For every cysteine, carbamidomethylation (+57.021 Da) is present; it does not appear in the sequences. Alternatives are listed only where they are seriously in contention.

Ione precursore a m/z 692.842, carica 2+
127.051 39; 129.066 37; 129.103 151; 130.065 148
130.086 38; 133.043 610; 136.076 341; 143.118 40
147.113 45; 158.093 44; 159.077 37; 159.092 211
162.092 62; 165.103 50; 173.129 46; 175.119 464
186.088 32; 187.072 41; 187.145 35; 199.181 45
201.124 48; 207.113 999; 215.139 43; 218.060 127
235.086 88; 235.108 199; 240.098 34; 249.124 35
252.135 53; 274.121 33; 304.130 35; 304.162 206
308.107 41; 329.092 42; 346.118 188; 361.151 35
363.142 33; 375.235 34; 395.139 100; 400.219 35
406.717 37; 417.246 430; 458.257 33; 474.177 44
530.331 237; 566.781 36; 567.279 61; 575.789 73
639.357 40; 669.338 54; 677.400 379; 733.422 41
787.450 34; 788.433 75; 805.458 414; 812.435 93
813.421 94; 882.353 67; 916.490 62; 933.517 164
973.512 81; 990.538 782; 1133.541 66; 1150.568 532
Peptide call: SFCGQQFILER (confident, 99%)
Elemental formula: C61H93N17O18S; Calculated monoisotopic mass: 1383.6605 Da; Bonds covered: 9 of 10; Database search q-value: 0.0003; Protein match: Beta-crystallin A3 (CRYBA1, P05813); Organism: Homo sapiens; Neutral mass: 1383.669 Da; Specificity: one end was not made by the enzyme; Order not fixed by the main ion series: S1-F2
Peak labels:
127.051 39 [n/a]; 129.066 37 [n/a]; 129.103 151 [n/a]; 130.065 148 [n/a]
130.086 38 [n/a]; 133.043 610 [imm C(cam)]; 136.076 341 [n/a]; 143.118 40 [n/a]
147.113 45 [n/a]; 158.093 44 [y1-17]; 159.077 37 [n/a]; 159.092 211 [n/a]
162.092 62 [n/a]; 165.103 50 [n/a]; 173.129 46 [n/a]; 175.119 464 [y1]
186.088 32 [int. GQ]; 187.072 41 [n/a]; 187.145 35 [n/a]; 199.181 45 [n/a]
201.124 48 [n/a]; 207.113 999 [a2]; 215.139 43 [n/a]; 218.060 127 [int. CG]
235.086 88 [n/a]; 235.108 199 [b2]; 240.098 34 [n/a]; 249.124 35 [n/a]
252.135 53 [n/a]; 274.121 33 [n/a]; 304.130 35 [n/a]; 304.162 206 [y2]
308.107 41 [int. FC]; 329.092 42 [n/a]; 346.118 188 [int. CGQ]; 361.151 35 [n/a]
363.142 33 [n/a]; 375.235 34 [n/a]; 395.139 100 [b3]; 400.219 35 [y3-17]
406.717 37 [n/a]; 417.246 430 [y3]; 458.257 33 [y7-18^2]; 474.177 44 [int. CGQQ]
530.331 237 [y4]; 566.781 36 [y9-18^2]; 567.279 61 [y9-17^2]; 575.789 73 [y9^2]
639.357 40 [n/a]; 669.338 54 [n/a]; 677.400 379 [y5]; 733.422 41 [n/a]
787.450 34 [y6-18]; 788.433 75 [y6-17]; 805.458 414 [y6]; 812.435 93 [n/a]
813.421 94 [n/a]; 882.353 67 [n/a]; 916.490 62 [y7-17]; 933.517 164 [y7]
973.512 81 [y8-17]; 990.538 782 [y8]; 1133.541 66 [y9-17]; 1150.568 532 [y9]

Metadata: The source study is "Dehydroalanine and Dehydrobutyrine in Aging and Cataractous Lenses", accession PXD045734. The specimen is from Homo sapiens. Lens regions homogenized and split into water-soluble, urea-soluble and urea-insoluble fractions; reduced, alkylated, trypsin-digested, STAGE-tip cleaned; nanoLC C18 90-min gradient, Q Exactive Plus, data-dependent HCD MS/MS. Sample conditions: material: lens fiber cells; extract: urea-insoluble fraction; lens region: inner nucleus. Digestion of the proteins employed trypsin. Peptide fragmentation: HCD.